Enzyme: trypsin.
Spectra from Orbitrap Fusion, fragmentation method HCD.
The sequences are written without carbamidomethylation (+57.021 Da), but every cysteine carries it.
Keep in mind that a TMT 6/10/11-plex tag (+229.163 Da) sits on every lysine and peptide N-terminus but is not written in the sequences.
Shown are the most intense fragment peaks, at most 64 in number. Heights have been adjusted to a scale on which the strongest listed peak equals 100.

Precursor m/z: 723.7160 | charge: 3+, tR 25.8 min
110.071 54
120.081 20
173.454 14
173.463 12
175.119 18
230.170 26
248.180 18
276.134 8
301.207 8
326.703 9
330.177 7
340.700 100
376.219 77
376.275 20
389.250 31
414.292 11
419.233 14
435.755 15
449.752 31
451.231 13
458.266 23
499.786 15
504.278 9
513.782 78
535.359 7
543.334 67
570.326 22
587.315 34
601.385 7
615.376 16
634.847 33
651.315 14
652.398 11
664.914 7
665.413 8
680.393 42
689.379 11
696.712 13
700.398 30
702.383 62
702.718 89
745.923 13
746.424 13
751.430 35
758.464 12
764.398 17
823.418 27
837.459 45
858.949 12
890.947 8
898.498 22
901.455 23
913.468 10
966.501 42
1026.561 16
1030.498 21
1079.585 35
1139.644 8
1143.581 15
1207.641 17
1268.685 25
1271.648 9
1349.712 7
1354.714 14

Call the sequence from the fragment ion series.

Precursor record: m/z 723.7160 | charge 3+ | neutral mass 2168.126 Da.

y ladder (C-terminus first), start = water + proton (19.018):
y1 175.119: +156.101 = R
y3 389.250: +214.131 = a gap (could be L/I + T, in either order)
y4 504.278: +115.028 = D
y5 651.315: +147.037 = M(+15.99)
y6 764.398: +113.083 = L/I
y7 901.455: +137.057 = H
y8 1030.498: +129.043 = E
y9 1143.581: +113.083 = L/I
y10 1271.648: +128.067 = Q
The whole peptide (MH+) lies 897.49 above the last y ion, matching a gap, left open

b series, read from the N-terminus, beginning at a proton (1.007):
b1 301.207: +300.200 = A with the terminal +229.16
b2 414.292: +113.085 = L/I
b3 543.334: +129.042 = E
b4 680.393: +137.059 = H
b5 751.430: +71.037 = A
b6 898.498: +147.068 = F
b7 1026.561: +128.063 = Q
b8 1139.644: +113.083 = L/I
b9 1268.685: +129.041 = E

So far the sequence reads ALEHAFQLEHLM(ox)D<214.131>R, with masses in place of the unread parts. Mass does not tell L from I, so L stands for either.

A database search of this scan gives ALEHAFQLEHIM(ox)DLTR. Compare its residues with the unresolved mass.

- LT: calculated 214.132, observed 214.131
Whole peptide: calculated 2168.125 Da, measured 2168.126.

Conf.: 0.99
Marked peaks: 175.119 y_1 +R; 389.250 y_3 +LT; 504.278 y_4 +D; 651.315 y_5 +M(ox); 764.398 y_6 +I; 901.455 y_7 +H; 451.231 y_7++; 1030.498 y_8 +E; 1143.581 y_9 +L; 1271.648 y_10 +Q; 301.207 b_1 +A; 414.292 b_2 +L; 543.334 b_3 +E; 680.393 b_4 +H; 340.700 b_4++; 751.430 b_5 +A; 376.219 b_5++; 898.498 b_6 +F; 449.752 b_6++; 1026.561 b_7 +Q; 513.782 b_7++; 1139.644 b_8 +L; 570.326 b_8++; 1268.685 b_9 +E; 634.847 b_9++; 890.947 b_13++; 587.315 y_5-CH4SO; 700.398 y_6-CH4SO; 837.459 y_7-CH4SO; 419.233 y_7-CH4SO++; 966.501 y_8-CH4SO; 1079.585 y_9-CH4SO; 1207.641 y_10-CH4SO; 1354.714 y_11-CH4SO; 652.398 a_4; 702.383 prec-CH4SO+++; 276.134 internal-FQ; 110.071 Imm-H; 120.081 Imm-F; 230.170 intact tag; 702.718 prec-CH4SO+++ M+1